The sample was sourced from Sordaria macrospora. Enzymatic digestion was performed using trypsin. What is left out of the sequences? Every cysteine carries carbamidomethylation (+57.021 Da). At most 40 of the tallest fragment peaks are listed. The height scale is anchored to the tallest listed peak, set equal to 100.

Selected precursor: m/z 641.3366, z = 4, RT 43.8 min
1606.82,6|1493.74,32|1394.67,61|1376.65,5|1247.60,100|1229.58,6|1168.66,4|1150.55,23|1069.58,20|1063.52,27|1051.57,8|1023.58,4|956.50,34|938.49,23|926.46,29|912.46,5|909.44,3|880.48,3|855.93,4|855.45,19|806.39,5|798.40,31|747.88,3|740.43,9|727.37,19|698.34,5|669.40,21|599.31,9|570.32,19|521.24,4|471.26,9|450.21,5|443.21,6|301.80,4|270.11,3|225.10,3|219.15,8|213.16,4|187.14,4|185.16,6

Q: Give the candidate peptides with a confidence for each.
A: KENVVVADTLVFPSHQAGAGVMHR [near certain]

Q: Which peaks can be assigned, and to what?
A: 1247.60 is y12 | 1394.67 is y13 | 956.50 is b9 | 1493.74 is y14 | 798.40 is y8 | 926.46 is y9 | 1063.52 is y10 | 1150.55 is y11 | 938.49 is b9-H2O | 669.40 is b6 | 1069.58 is b10 | 570.32 is b5 | 727.37 is y7 | 855.45 is b8 | 471.26 is b4 | 599.31 is y5 | 740.43 is b7 | 1051.57 is b10-H2O | 1229.58 is y12-H2O | 185.16 is internal-LV-CO | 1606.82 is y15 | 450.21 is internal-PSHQ | 213.16 is internal-LV | 521.24 is internal-PSHQA | 1168.66 is b11 | 909.44 is y9-NH3 | 225.10 is internal-SH

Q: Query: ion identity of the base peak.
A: The ion y12 accounts for m/z 1247.60: the last 12 residues (PSHQAGAGVMHR), charge 1+.

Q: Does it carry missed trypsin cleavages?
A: 1: after K1.